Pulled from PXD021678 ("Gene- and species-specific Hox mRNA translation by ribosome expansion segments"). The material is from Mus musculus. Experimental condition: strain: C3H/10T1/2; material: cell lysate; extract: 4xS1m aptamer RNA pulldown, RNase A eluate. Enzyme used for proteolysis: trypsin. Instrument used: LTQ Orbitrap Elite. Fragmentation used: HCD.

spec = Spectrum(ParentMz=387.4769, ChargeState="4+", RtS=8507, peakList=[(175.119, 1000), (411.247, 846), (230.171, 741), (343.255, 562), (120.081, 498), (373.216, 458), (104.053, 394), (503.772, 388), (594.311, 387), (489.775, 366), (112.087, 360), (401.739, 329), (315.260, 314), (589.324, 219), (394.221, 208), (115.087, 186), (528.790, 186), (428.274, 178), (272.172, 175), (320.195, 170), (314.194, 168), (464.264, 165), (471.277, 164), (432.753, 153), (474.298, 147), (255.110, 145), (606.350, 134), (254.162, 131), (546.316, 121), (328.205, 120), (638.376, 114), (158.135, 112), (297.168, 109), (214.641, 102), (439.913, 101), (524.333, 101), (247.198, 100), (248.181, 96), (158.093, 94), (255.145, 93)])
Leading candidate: [+229.1629]-IMDRFNLPRR (0.99)
Mods: a TMT 6/10/11-plex tag on the N-terminus
Chemical formula: C65[13C]4H116N21[15N]O16S
Precursor mass error: +1.3 ppm
Share of listed intensity explained: 78%
Bonds covered: 8 of 9
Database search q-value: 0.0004
Source protein: ATP-dependent RNA helicase DHX15 (Dhx15, O35286)
Organism: Mus musculus
Neutral mass: 1545.878 Da
Residues whose order the peaks leave open: P8-R9
Peak annotations:
175.119,y(1)
428.274,y(3)
214.641,y(3) 2+
328.205,y(5) 2+
401.739,y(6) 2+
320.195,y(7) 3+
343.255,b(1)
474.298,b(2)
589.324,b(3)
373.216,b(4) 2+
503.772,b(6) 2+
158.093,y(1)-NH3
314.194,y(2)-NH3
411.247,y(3)-NH3
524.333,y(4)-NH3
638.376,y(5)-NH3
471.277,y(7)-NH3 2+
528.790,y(8)-NH3 2+
594.311,y(9)-NH3 2+
315.260,a(1)
254.162,PR internal
104.053,immonium M
112.087,immonium R-NH3
120.081,immonium F
230.171,cleaved tag